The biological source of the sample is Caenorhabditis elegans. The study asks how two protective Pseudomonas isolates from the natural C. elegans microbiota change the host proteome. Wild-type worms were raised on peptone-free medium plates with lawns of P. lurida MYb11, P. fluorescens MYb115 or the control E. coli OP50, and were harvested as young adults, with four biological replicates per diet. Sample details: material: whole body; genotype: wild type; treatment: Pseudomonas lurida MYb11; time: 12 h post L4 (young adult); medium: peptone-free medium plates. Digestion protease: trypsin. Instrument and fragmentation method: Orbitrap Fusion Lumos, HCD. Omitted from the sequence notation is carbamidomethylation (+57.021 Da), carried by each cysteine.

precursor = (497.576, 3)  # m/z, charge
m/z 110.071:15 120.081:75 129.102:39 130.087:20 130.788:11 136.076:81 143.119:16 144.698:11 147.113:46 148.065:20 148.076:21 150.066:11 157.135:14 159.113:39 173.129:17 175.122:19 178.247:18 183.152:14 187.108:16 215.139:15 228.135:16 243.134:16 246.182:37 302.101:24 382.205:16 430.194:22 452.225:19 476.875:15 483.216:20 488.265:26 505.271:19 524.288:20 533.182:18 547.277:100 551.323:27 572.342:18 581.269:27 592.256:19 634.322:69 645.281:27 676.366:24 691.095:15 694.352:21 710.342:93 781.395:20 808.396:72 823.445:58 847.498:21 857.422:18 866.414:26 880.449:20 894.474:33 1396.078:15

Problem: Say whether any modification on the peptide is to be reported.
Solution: No, none to report.

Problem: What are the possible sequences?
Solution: KYVNEFYGEDVK - very high, 99%

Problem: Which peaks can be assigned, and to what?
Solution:
mz,ion
120.081,imm. F
129.102,y1-18
130.087,y1-17
136.076,imm. Y
147.113,y1
246.182,y2
302.101,int GED
505.271,b4
547.277,y5
634.322,b5
710.342,y6
781.395,b6

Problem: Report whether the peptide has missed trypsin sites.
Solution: Yes; the enzyme missed 1, after K1.